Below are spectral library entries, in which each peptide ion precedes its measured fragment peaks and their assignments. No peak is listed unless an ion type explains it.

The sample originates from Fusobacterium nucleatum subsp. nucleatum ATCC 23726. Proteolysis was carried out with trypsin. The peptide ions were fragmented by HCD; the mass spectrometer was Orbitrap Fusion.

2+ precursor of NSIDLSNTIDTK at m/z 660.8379
129.102	100.0 = y(1)-H2O
130.086	23.2 = y(1)-NH3
147.113	43.3 = y(1)
173.129	29.3 = int(SI-CO)
174.088	64.2 = a(2)
184.072	34.3 = b(2)-H2O
201.124	35.1 = int(SI)
202.083	82.2 = b(2)
229.119	23.1 = int(ID)
248.161	62.3 = y(2)
297.157	36.5 = b(3)-H2O
298.140	22.3 = b(3)-NH3
315.167	32.4 = b(3)
363.189	56.0 = y(3)
476.273	27.7 = y(4)
577.321	23.7 = y(5)
691.364	22.9 = y(6)
778.399	77.5 = y(7)
891.481	42.3 = y(8)
1006.508	91.7 = y(9)
1119.591	22.0 = y(10)
Posterior probability: 0.99